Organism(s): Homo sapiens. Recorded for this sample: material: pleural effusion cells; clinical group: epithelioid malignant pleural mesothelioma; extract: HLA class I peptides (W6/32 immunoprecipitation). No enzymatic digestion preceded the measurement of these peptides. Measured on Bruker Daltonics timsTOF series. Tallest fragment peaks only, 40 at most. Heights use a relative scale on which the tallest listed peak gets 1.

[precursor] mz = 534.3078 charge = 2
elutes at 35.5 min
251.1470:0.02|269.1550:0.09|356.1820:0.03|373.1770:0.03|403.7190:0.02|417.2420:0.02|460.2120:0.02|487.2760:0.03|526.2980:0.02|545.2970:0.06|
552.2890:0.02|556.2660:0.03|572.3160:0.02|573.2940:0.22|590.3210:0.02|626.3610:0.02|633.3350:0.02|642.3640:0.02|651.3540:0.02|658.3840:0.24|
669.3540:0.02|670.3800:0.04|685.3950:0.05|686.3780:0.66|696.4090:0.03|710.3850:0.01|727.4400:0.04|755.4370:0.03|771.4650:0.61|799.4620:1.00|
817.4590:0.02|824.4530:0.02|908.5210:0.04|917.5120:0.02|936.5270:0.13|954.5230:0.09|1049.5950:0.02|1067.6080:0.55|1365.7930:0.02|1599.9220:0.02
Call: TRDSLLIHL
Certainty: near certain
PTMs: none
Calculated monoisotopic mass: 1066.6135 Da
Precursor error: -11.6 ppm
Share of listed intensity explained: 83%
Bonds covered: 6 of 8
Species: Homo sapiens
Residues whose order the peaks leave open: T1-D3
Matched peaks:
ion	m/z
b3 +TRD	373.1770
b4 +S	460.2120
b5 +L	573.2940
b6 +L	686.3780
b7 +I	799.4620
b8 +H	936.5270
y2-H2O	251.1470
b5-NH3	556.2660
b6-NH3	669.3540
a5	545.2970
a6	658.3840
a7	771.4650
a8	908.5210
parent	1067.6080